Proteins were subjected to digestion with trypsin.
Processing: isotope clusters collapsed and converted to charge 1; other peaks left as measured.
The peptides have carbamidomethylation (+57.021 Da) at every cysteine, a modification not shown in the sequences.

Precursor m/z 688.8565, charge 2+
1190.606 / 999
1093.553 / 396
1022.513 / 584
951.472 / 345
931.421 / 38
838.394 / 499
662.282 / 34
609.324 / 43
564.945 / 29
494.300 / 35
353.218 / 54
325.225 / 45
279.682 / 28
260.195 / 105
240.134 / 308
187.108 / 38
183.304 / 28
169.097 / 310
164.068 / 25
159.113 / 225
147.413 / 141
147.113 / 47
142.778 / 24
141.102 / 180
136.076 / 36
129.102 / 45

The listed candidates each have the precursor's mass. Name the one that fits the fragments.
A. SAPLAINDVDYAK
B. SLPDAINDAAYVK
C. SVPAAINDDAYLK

Best fit: C

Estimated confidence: very strong, 99%
Peaks accounted for: 147.113 = y_1, 260.195 = y_2, 494.300 = y_4, 609.324 = y_5, 838.394 = y_7, 951.472 = y_8, 1022.513 = y_9, 1093.553 = y_10, 1190.606 = y_11, 187.108 = b_2, 129.102 = y_1-18, 169.097 = b_2-18, 159.113 = a_2, 240.134 = PAA internal, 353.218 = PAAI internal, 136.076 = imm. Y